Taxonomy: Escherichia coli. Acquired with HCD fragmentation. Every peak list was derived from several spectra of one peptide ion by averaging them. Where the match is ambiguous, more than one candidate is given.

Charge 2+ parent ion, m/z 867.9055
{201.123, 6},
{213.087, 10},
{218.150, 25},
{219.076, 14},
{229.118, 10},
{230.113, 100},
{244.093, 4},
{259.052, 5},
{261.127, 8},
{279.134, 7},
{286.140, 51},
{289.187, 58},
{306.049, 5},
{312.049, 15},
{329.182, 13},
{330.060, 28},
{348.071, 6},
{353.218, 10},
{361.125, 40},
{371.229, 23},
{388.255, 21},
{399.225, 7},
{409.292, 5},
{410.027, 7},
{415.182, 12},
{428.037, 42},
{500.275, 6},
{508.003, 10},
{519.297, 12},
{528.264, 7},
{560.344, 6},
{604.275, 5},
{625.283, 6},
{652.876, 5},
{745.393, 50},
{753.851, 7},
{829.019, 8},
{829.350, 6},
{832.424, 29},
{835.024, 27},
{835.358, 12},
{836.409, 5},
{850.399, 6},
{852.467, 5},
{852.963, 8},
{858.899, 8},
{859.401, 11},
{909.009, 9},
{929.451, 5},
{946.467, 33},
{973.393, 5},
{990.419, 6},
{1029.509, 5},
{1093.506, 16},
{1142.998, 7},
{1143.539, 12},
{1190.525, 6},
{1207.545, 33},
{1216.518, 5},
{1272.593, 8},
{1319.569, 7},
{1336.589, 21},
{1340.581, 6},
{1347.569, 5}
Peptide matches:
1) IDGLENM(ox)NSPEMVAAK: 99%
Modified residues: oxidation on M7 | Elemental formula: C71H119N19O27S2 | Calculated mass: 1733.7964 Da | Share of listed intensity explained: 54% | Cleavages seen: 12 of 15 | Residues whose order the peaks leave open: I1-D2, P10-E11, A15-K16
Identified fragments: 201.12 -> a2+, 218.15 -> y2+, 229.12 -> b2+, 244.09 -> internal EN, 286.14 -> b3+, 289.19 -> y3+, 371.23 -> y4-NH3+, 388.26 -> y4+, 399.23 -> b4+, 415.18 -> internal DGLE, 500.28 -> a5+, 519.30 -> y5+, 528.26 -> b5+, 604.28 -> y11++, 625.28 -> b6-NH3+, 745.39 -> y7+, 753.85 -> y14++, 832.42 -> y8+, 858.90 -> parent-H2O++, 859.40 -> parent-NH3++, 946.47 -> y9+, 973.39 -> b9-NH3+, 990.42 -> b9+, 1029.51 -> y10-CH4SO+, 1093.51 -> y10+, 1143.54 -> y11-CH4SO+, 1190.53 -> y11-NH3+, 1207.55 -> y11+, 1216.52 -> b11+, 1272.59 -> y12-CH4SO+, 1319.57 -> y12-NH3+, 1336.59 -> y12+, 1347.57 -> b12+